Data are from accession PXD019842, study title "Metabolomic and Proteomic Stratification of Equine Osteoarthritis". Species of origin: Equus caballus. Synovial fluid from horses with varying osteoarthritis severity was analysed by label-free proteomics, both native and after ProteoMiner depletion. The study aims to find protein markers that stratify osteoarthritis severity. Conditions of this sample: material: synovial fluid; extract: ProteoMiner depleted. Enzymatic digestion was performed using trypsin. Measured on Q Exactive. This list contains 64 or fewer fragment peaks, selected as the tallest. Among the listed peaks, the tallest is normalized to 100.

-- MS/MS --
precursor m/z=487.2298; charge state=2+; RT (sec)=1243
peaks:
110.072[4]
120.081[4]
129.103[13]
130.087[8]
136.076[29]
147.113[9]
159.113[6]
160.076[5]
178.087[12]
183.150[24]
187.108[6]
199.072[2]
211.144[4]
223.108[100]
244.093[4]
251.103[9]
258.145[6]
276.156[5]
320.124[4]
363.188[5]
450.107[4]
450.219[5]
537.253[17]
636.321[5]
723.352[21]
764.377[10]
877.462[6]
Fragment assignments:
y1-H2O	129.10
y1-NH3	130.09
immonium Y	136.08
y1	147.11
int(SV-CO)	159.11
int(SV)	187.11
a2	223.11
b2	251.10
y2-H2O	258.15
y2	276.16
b3-H2O	320.12
y3	363.19
y4	450.22
y5	537.25
y6	636.32
y7	723.35
Top hit: SYSVSSSEK [very strong]
Modified residues: none
Formula: C40H64N10O18
Theoretical neutral mass: 972.4400 Da
Share of listed intensity explained: 76%
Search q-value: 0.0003
Source protein: Cathepsin B (CTSB, A0A3Q2LB56)
Organism: Equus caballus
Neutral mass: 972.445 Da
Peptide ends: one end was not made by the enzyme
Residues the ladder does not order: S1-Y2